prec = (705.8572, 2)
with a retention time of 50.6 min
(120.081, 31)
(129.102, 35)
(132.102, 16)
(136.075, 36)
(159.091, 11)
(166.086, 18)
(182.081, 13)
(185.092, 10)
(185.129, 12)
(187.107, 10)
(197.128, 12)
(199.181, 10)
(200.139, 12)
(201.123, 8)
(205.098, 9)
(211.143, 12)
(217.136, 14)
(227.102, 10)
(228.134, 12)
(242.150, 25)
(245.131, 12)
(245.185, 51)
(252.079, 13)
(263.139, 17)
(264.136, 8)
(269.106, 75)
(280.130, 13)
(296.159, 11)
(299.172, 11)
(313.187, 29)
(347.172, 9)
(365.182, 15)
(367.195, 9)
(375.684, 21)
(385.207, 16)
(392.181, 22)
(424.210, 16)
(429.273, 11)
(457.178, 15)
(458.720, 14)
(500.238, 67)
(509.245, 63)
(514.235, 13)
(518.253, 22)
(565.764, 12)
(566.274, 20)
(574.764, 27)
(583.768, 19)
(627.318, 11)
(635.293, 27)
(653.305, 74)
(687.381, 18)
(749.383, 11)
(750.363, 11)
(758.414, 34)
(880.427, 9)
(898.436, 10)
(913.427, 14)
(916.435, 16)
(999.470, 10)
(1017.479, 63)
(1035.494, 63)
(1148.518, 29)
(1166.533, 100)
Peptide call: MHPSLSPPSTMIL
Conf.: 0.99
Calculated monoisotopic mass: 1409.7047 Da
Precursor error: -3.4 ppm
Matched intensity: 58%
Backbone bonds with an ion: 8 of 12
From protein: Protein PRRC2B (PRRC2B, Q5JSZ5)
Protein's organism: Homo sapiens
Order taken from the database: M1-H2, P3-L5, S9-T10
Annotated peaks:
- 132.102: y1
- 185.092: internal PS
- 201.123: internal SL
- 217.136: internal MI-CO
- 245.131: internal MI
- 245.185: y2
- 269.106: b2
- 375.684: b7++
- 385.207: internal PSLS
- 424.210: b8++
- 458.720: b9-H2O++
- 509.245: b10-H2O++
- 514.235: internal PPSTM
- 518.253: b10++
- 566.274: b5
- 574.764: b11-H2O++
- 583.768: b11++
- 627.318: internal PPSTMI
- 635.293: b6-H2O
- 653.305: b6
- 750.363: b7
- 758.414: y7
- 916.435: b9-H2O
- 1017.479: b10-H2O
- 1035.494: b10
- 1148.518: b11-H2O
- 1166.533: b11

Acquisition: Sample source (organism): Homo sapiens. The study asks whether arginines in the RG-rich regions of the human RNA-binding protein PRRC2B are methylated. HA-tagged PRRC2B was immunoprecipitated from transfected HEK 293T cells, digested with chymotrypsin and analysed by LC-MS/MS to map methylated arginines. Recorded for this sample: strain: HEK 293T; extract: chymotrypsin digest. The protease here was chymotrypsin. Which instrument and fragmentation? Q Exactive and HCD.